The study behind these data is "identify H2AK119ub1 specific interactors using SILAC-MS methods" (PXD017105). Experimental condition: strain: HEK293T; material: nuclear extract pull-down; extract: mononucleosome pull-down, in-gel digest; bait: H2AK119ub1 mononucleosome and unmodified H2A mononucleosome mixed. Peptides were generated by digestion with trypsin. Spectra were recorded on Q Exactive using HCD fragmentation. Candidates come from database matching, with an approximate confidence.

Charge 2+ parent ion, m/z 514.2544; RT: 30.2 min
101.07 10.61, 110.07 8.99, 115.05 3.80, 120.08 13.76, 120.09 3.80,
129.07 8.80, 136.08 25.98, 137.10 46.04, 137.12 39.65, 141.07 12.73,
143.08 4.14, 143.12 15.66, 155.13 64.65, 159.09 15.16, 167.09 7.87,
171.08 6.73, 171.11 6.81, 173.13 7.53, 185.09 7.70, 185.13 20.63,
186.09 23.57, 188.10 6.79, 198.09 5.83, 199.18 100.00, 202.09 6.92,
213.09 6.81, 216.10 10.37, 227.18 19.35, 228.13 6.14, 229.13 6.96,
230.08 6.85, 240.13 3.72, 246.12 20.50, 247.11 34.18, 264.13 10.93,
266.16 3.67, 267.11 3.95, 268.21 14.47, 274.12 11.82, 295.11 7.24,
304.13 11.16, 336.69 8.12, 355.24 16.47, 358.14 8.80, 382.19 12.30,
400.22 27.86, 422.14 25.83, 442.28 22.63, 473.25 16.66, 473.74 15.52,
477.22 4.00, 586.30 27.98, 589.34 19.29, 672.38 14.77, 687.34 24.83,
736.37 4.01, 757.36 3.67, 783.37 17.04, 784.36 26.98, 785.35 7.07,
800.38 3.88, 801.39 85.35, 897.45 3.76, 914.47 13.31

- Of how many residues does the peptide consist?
  The peptide is 8 residues long.

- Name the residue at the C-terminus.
  Lysine [K].

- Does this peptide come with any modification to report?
  Yes. Mods: oxidation on M3 and a heavy SILAC label on K8.

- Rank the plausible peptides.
  1. QYM[+15.9949]FSSLK[+8.0142] 99%

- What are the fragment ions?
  [(101.07, "a1"), (120.08, "F immonium"), (136.08, "Y immonium"), (137.12, "y1-H2O"), (155.13, "y1"), (264.13, "a2"), (268.21, "y2"), (274.12, "b2-H2O"), (355.24, "y3"), (422.14, "b3-NH3"), (442.28, "y4"), (589.34, "y5"), (672.38, "y6-CH4SO")]

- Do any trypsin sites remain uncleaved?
  No site was missed.